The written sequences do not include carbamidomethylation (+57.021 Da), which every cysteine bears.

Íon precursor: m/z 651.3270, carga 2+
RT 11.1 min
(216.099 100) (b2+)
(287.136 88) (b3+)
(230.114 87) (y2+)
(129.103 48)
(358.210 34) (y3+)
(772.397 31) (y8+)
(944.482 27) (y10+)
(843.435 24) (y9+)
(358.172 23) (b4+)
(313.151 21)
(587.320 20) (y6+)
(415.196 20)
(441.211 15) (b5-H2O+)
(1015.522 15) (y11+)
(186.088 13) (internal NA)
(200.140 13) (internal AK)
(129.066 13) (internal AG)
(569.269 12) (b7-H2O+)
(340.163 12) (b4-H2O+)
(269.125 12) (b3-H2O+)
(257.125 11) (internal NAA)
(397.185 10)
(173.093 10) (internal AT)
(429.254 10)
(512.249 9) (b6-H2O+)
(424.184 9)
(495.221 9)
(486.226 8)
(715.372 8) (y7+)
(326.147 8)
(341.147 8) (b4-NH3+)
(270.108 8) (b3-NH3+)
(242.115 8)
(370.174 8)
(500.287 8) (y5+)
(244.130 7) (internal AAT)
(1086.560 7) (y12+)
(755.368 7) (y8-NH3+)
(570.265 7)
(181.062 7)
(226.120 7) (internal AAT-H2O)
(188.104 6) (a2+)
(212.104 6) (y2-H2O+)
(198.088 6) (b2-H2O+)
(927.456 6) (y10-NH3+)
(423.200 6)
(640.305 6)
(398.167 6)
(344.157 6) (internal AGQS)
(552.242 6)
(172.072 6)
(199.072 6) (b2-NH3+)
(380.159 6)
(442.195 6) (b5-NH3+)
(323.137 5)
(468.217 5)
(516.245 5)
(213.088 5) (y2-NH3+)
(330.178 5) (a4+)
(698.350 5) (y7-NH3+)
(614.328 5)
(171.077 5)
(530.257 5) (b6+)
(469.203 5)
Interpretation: TNAATAGQSAAKPN
Conf.: 0.99
Molecular formula: C52H88N18O21
Intensity explained: 74%
Source protein: non-specific serine/threonine protein kinase (FUG_LOCUS55333, A0A2H3G1G2)
Position in protein: 325-338
Precursor neutral mass: 1300.639 Da

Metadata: Sample: Fusarium graminearum. The study characterises heat shock-induced stress granule-like structures in the wheat pathogen Fusarium graminearum, using purification followed by RNA-seq and proteomics. Proteins in the stress granule-enriched fraction were compared with whole-cell lysate under heat shock to find putative stress granule components, such as the mRNA export factor FgYra1. Sample conditions: extract: stress granule-enriched fraction. Enzyme used for proteolysis: trypsin. Spectra were acquired on Q Exactive.